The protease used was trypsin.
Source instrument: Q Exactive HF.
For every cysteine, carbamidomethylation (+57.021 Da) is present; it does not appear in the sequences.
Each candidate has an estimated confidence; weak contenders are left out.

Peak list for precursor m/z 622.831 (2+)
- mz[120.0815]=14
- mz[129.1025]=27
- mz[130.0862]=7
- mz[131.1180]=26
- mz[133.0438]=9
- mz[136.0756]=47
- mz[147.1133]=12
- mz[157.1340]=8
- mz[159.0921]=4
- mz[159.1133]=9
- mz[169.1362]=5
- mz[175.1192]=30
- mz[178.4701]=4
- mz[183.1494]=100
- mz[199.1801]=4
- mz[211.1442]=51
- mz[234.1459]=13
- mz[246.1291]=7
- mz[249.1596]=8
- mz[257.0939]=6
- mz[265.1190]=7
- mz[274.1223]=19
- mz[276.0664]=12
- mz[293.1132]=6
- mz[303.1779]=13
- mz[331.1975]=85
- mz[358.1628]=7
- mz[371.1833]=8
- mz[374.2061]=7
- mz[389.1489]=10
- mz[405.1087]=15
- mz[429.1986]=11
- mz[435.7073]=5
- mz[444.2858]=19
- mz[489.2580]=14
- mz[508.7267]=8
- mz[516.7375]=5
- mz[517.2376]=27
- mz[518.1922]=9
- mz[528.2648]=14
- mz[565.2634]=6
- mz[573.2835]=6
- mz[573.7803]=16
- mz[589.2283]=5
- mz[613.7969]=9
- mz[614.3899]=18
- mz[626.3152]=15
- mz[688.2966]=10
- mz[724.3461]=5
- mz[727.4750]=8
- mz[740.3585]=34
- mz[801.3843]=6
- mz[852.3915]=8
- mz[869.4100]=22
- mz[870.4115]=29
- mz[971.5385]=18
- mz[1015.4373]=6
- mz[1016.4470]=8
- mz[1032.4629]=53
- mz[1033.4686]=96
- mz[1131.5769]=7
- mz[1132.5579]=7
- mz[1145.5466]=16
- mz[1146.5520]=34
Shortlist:
1. ICDEIAVIPSK (near certain, 99%)
Modifications: only the fixed ones
Elemental formula: C54H93N13O18S
Monoisotopic mass: 1243.6482 Da
Explained intensity: 27%
Backbone bonds with an ion: 9 of 10
Stretches of unproven order: A6-V7
Identified fragments: y1-H2O 129.1025; y1-NH3 130.0862; Imm-C(cam) 133.0438; y1 147.1133; y2 234.1459; a2 246.1291; b2 274.1223; y3 331.1975; int(DEI) 358.1628; b3 389.1489; int(CDE) 405.1087; int(DEIA) 429.1986; y4 444.2858; b4 518.1922; y6 614.3899; y7 727.4750; b7 801.3843; y9 971.5385; y10 1131.5769